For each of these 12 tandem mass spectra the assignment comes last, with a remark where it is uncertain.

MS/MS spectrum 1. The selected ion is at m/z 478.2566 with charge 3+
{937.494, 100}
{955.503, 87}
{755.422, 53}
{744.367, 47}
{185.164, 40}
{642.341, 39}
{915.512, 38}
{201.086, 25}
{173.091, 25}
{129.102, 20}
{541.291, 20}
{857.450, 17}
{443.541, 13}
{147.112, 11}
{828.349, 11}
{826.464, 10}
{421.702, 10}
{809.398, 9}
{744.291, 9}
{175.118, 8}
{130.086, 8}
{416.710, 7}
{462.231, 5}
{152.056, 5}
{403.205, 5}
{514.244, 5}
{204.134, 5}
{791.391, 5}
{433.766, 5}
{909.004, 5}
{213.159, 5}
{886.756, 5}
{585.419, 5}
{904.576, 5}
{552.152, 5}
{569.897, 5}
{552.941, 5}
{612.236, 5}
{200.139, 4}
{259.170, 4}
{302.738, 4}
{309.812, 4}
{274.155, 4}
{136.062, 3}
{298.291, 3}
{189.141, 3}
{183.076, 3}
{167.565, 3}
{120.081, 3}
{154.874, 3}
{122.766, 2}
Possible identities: not identified

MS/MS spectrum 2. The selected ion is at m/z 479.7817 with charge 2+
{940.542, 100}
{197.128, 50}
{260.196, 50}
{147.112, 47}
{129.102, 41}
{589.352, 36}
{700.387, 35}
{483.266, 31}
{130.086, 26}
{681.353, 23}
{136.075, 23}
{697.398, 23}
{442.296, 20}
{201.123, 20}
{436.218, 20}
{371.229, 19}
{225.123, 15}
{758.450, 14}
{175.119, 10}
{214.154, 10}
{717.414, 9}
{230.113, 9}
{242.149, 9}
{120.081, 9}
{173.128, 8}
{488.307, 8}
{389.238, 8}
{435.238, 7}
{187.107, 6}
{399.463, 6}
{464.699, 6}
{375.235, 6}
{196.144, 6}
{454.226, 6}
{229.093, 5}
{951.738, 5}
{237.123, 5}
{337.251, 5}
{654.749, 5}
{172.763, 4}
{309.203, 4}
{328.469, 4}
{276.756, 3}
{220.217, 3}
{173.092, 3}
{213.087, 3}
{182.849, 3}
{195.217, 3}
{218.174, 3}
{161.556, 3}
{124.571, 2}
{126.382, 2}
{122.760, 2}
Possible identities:
- QLQTVEIK, 0.98
Peak identities:
260.196 y2
147.112 y1
129.102 y1-18
589.352 y5
700.387 y6-17
130.086 y1-17
681.353 b6-18
371.229 y3-18
225.123 b2-17
214.154 a2
717.414 y6
242.149 b2
488.307 y4
389.238 y3
454.226 b4-17

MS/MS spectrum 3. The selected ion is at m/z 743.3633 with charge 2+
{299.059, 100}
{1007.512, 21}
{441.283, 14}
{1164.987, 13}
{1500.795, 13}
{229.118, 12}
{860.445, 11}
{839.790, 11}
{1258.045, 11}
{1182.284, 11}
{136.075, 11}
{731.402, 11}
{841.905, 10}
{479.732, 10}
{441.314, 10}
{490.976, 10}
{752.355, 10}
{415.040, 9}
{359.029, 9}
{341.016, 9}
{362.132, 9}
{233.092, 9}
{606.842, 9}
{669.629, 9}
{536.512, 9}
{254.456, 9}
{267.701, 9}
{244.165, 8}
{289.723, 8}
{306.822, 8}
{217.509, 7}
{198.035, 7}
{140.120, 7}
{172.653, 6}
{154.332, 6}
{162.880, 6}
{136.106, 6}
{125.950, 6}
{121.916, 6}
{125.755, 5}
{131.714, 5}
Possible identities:
- YSEVFEGINVNSK, 0.85
Peak identities:
1007.512 y9
860.445 y8
136.075 immonium Y
731.402 y7
362.132 b3-18
233.092 b2-18

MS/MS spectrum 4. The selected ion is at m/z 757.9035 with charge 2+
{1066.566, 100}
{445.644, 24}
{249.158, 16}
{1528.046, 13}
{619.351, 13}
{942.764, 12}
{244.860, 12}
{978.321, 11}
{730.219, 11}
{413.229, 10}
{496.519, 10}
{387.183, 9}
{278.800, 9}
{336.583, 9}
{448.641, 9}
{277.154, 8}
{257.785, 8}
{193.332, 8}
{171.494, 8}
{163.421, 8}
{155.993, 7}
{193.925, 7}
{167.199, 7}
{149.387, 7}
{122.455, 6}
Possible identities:
- LYATPSNFYLIGR, 0.60
Peak identities:
1066.566 y9
249.158 a2
277.154 b2

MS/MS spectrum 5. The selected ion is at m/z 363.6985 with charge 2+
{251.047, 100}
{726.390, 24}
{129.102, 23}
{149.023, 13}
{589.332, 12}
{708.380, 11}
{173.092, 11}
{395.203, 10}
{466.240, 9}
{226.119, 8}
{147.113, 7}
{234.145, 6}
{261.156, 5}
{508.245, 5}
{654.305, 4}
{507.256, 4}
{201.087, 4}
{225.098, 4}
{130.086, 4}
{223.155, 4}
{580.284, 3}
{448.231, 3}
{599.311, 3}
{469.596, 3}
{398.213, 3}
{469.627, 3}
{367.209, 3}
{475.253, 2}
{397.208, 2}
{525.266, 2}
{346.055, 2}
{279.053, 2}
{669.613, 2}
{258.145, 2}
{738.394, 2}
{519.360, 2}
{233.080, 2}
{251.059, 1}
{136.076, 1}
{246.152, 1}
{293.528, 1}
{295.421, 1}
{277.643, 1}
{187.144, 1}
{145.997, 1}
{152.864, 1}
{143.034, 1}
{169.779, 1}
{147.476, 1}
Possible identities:
- HSGLANK, 0.80
Peak identities:
726.390 prec
129.102 y1-18
589.332 y6
395.203 b4
466.240 b5
147.113 y1
261.156 y2
225.098 b2
130.086 y1-17
580.284 b6
448.231 b5-18
367.209 a4

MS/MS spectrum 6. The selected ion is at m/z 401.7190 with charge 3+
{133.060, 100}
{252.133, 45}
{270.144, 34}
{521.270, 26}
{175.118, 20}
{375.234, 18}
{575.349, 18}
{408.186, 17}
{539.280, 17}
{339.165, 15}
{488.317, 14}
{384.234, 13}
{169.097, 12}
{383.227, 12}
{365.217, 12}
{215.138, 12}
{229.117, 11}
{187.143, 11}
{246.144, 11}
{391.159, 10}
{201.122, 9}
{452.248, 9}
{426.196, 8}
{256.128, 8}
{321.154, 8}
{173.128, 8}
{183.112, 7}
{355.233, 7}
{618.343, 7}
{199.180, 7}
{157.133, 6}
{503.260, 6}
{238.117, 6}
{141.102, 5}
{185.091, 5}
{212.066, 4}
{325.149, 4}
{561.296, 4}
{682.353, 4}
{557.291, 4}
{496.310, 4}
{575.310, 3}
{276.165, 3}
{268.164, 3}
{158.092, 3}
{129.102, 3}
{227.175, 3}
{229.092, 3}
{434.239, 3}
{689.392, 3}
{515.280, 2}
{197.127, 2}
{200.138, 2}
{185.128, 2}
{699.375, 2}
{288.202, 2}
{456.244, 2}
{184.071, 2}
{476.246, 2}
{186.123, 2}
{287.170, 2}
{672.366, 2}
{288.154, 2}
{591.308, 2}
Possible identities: no peptide assigned

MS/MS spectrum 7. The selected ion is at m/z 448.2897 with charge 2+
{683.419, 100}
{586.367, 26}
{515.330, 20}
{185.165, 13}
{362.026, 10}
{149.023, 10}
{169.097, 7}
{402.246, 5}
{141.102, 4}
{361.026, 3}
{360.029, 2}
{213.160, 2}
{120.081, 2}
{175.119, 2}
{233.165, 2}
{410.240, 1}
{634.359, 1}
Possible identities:
- LVPALQVR, 0.90
Peak identities:
683.419 y6
586.367 y5
515.330 y4
185.165 a2
169.097 int. PA
402.246 y3
141.102 int. PA-28
213.160 b2
175.119 y1
410.240 int. PALQ

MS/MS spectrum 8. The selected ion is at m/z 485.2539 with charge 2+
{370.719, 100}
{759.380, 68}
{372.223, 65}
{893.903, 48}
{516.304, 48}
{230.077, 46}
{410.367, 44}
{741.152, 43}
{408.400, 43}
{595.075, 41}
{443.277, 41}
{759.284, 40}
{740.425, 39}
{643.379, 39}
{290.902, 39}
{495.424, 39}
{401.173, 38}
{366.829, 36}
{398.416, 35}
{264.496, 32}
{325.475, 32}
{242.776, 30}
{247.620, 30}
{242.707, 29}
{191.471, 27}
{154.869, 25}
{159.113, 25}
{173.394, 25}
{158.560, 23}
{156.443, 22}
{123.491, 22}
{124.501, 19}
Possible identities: none found

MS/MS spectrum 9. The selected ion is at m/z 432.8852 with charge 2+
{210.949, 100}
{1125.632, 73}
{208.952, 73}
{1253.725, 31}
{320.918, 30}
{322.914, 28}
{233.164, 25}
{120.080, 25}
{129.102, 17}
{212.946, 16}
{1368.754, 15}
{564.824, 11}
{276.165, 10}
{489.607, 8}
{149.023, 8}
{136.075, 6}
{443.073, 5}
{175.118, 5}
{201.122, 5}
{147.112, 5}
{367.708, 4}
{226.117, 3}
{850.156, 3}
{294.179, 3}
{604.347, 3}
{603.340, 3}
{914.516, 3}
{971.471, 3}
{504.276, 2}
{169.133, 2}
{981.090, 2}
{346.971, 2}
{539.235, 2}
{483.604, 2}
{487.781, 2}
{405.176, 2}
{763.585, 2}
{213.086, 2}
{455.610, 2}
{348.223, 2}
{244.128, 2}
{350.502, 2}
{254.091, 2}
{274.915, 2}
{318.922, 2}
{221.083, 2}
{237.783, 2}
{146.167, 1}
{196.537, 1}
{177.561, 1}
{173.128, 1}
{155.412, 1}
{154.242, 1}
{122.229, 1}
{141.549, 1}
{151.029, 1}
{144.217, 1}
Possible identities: unassigned

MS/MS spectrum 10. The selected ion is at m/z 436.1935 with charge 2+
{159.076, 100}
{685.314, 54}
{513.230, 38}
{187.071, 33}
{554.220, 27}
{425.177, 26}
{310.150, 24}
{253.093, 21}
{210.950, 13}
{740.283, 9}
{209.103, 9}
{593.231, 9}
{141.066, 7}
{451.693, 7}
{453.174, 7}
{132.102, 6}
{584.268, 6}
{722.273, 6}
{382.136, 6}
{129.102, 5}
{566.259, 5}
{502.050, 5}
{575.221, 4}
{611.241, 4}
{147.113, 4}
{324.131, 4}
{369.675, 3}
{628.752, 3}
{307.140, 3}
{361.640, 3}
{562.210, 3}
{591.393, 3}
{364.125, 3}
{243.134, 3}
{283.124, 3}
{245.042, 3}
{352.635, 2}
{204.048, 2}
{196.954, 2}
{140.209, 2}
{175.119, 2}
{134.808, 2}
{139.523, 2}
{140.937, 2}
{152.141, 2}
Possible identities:
- DATAHDEL, 0.90
Peak identities:
159.076 a2
685.314 y6
513.230 y4
187.071 b2
425.177 int. TAHD
310.150 int. TAH
253.093 int. HD
740.283 b7
209.103 int. AH
593.231 b6-18
453.174 int. AHDE
132.102 y1
584.268 y5
722.273 b7-18
382.136 int. HDE
566.259 y5-18
611.241 b6
324.131 int. AHD
369.675 y7-18(2+)
361.640 b7-18(2+)
364.125 int. HDE-18
243.134 y2-18

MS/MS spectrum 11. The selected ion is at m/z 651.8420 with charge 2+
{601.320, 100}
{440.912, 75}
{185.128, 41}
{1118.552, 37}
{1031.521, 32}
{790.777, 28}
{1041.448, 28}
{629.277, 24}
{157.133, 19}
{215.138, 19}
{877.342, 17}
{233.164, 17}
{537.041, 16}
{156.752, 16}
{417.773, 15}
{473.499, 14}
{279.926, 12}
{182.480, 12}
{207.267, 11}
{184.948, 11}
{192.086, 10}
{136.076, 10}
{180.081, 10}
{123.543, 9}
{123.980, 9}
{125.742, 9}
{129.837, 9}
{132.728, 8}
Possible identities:
- LASSTELPEVEK, 0.75
Peak identities:
601.320 y5
185.128 b2
1118.552 y10
1031.521 y9
157.133 a2

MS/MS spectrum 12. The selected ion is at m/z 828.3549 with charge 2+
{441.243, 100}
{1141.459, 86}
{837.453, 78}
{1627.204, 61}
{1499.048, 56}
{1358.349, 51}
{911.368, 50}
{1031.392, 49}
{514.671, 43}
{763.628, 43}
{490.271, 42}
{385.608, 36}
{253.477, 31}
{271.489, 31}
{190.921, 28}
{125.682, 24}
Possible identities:
- GTEVQTEFDSEEER, 0.45
Peak identities:
1141.459 y9
911.368 y7

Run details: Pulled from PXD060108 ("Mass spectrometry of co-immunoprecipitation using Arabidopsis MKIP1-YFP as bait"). Taxon: Arabidopsis thaliana. The protease here was trypsin. The experiment used Q Exactive as its mass spectrometer. Charge deconvolution was applied to those fragments whose charge was readable.